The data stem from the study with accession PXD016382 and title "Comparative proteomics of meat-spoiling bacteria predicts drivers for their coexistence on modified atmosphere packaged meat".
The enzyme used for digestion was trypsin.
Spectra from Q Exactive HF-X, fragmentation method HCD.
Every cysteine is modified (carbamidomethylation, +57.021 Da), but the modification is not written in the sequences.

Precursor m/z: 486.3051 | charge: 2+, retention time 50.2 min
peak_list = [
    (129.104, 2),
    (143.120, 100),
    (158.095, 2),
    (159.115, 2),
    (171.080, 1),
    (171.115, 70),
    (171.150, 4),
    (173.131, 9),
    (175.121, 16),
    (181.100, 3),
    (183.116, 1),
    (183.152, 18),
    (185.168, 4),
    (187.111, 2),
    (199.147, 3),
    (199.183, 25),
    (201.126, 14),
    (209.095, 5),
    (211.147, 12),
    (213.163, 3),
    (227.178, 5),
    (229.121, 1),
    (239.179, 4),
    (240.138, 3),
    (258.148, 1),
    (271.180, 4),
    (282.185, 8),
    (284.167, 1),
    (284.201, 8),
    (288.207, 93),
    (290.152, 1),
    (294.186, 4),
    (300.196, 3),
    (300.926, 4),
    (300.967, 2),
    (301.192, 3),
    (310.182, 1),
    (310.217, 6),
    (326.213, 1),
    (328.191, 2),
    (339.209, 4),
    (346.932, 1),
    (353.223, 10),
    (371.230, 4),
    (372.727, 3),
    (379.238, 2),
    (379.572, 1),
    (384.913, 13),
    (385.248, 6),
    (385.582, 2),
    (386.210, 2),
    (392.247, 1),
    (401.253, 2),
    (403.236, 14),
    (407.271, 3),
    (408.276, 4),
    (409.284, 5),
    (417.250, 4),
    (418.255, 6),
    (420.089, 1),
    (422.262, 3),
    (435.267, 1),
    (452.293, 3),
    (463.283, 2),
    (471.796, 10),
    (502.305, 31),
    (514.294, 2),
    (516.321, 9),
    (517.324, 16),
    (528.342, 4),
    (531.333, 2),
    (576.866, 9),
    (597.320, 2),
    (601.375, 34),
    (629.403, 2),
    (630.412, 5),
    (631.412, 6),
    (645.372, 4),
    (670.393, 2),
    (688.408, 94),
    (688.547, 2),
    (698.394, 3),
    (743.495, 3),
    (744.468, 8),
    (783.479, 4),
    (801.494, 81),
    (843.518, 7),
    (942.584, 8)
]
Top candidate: AVLSVVDLR
Certainty: 99%
Close rivals: -
Molecular formula: C43H78N12O13
Theoretical neutral mass: 970.5811 Da
Error: +14.9 ppm
Share of listed intensity explained: 71%
Backbone bonds with an ion: 7 of 8
Stretches of unproven order: A1-V2
Explained peaks: 175.121 [y1], 288.207 [y2], 403.236 [y3], 502.305 [y4], 601.375 [y5], 301.192 [y5++], 688.408 [y6], 801.494 [y7], 401.253 [y7++], 171.115 [b2], 284.201 [b3], 371.230 [b4], 158.095 [y1-NH3], 271.180 [y2-NH3], 386.210 [y3-NH3], 670.393 [y6-H2O], 783.479 [y7-H2O], 392.247 [y7-H2O++], 353.223 [b4-H2O], 452.293 [b5-H2O], 143.120 [a2], 159.115 [internal-SV-CO], 171.150 [internal-VV-CO], 173.131 [internal-LS-CO], 183.116 [internal-LS-H2O], 185.168 [internal-VL-CO], 187.111 [internal-SV], 199.147 [internal-VV], 201.126 [internal-LS], 213.163 [internal-VL], 229.121 [internal-DL], 282.185 [internal-VLS-H2O], 300.196 [internal-VLS], 328.191 [internal-VDL]